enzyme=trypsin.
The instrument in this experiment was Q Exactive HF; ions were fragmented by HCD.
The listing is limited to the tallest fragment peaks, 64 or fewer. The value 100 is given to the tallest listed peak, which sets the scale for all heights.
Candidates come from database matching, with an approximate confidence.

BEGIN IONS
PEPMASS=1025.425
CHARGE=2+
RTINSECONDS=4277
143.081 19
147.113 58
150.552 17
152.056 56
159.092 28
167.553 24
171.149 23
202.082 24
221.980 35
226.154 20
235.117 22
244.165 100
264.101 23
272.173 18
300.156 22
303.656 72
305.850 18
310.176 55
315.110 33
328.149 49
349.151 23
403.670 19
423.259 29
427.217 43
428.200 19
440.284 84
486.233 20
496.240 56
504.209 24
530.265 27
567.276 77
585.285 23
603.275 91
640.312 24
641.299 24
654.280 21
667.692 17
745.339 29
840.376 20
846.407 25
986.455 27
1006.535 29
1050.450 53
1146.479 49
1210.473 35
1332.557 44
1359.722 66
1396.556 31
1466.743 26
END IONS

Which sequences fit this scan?
AAYSNFWC(+57.02)GM(+15.99)TSQGYYK
ID confidence: 99%

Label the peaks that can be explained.
147.113 is y1, 310.176 is y2, 1050.450 is y9, 1146.479 is y10-64, 1332.557 is y11-64, 1210.473 is y10, 1396.556 is y11, 745.339 is y6, 159.092 is imm(W), 986.455 is y9-64, 530.265 is y4, 846.407 is y7, 641.299 is y5-17, 349.151 is int SNF, 654.280 is b6, 840.376 is b7, 143.081 is b2

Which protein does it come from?
Procollagen galactosyltransferase 1 (COLGALT1, Q8NBJ5, Homo sapiens), residues 196 to 212.